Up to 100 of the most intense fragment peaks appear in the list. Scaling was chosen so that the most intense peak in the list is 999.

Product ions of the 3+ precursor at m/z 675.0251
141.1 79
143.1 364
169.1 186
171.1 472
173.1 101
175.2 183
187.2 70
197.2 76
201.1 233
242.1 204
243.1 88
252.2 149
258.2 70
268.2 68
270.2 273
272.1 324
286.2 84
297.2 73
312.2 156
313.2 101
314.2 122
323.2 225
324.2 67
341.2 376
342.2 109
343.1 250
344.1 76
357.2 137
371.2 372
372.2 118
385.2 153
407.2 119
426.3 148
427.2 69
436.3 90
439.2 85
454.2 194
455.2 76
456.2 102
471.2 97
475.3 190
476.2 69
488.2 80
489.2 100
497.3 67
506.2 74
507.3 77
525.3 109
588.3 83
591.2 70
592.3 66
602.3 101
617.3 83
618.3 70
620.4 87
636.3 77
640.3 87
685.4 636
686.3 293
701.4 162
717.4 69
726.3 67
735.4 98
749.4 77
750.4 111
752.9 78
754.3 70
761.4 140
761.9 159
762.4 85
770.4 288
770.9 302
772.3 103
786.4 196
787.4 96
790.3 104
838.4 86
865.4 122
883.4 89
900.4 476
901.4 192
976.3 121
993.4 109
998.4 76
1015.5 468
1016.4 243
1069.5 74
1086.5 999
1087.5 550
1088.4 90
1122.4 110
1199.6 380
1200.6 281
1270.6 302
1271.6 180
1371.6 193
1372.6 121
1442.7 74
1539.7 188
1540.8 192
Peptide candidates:
* VAAEIPATALADNTPIYHR | very high
Chemical formula: C90H143N25O28 | Explained intensity: 55% | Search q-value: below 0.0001 | Protein's organism: Trichodesmium erythraeum
What each peak is:
  143.1 a2
  171.1 b2
  175.2 y1
  242.1 b3
  312.2 y2
  343.1 y5(2+) or a4
  371.2 b4
  372.2 b4+i
  456.2 a5
  475.3 y3
  476.2 y3+i
  588.3 y4
  591.2 y10-H2O(2+)
  685.4 y5
  735.4 b8-H2O
  761.4 y14-H2O(2+)
  770.9 y14(2+)
  786.4 y6
  787.4 y6+i
  883.4 y7-NH3
  900.4 y7
  901.4 y7+i
  998.4 y8-NH3
  1015.5 y8
  1016.4 y8+i
  1069.5 y9-NH3
  1086.5 y9
  1087.5 y9+i
  1199.6 y10
  1200.6 y10+i
  1270.6 y11
  1271.6 y11+i
  1371.6 y12
  1372.6 y12+i
  1442.7 y13
  1539.7 y14
  1540.8 y14+i

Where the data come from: Sample from Trichodesmium erythraeum IMS101. The sample: strain: IMS101. The protein sample was treated with trypsin for digestion. The mass spectrometer used for acquisition was Orbitrap Fusion. Fragment tolerance: 0.5 m/z.